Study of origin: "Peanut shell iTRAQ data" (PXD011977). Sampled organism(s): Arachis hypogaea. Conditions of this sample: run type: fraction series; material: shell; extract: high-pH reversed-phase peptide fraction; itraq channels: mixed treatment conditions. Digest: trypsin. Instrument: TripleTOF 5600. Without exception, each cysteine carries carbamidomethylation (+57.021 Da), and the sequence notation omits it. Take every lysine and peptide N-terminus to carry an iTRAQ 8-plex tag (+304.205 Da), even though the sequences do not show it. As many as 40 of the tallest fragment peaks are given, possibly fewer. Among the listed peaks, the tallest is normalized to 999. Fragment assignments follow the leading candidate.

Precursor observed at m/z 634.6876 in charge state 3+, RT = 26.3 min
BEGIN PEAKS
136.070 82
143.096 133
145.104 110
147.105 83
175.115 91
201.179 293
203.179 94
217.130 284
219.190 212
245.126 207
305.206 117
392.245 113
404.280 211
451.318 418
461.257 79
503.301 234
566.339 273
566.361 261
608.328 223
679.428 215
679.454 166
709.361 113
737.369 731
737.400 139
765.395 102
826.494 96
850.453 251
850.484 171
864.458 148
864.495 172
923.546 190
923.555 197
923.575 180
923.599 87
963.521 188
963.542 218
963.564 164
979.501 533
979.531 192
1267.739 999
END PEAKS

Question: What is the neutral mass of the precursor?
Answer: Multiplying (m/z − 1.00728) by 3 gives a neutral mass of 1901.041 Da.

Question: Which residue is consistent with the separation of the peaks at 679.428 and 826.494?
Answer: Taking the difference yields 147.066, in agreement with phenylalanine (F), residue mass 147.068.

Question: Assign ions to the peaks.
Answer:
451.318,y1 +K
566.339,y2 +D
679.428,y3 +L
826.494,y4 +F
923.546,y5 +P
392.245,b1 +S
608.328,b3 +SE
737.369,b4 +E
850.453,b5 +L
979.501,b6 +E
461.257,b2-H2O

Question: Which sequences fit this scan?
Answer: SSEELEPFLDK
Posterior probability: 99%
Could also be: none found

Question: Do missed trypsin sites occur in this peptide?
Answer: No.

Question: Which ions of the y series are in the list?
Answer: y1, y2, y3, y4 and y5.

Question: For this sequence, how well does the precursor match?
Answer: By calculation the m/z is 634.6821, which means an error of +8.7 ppm.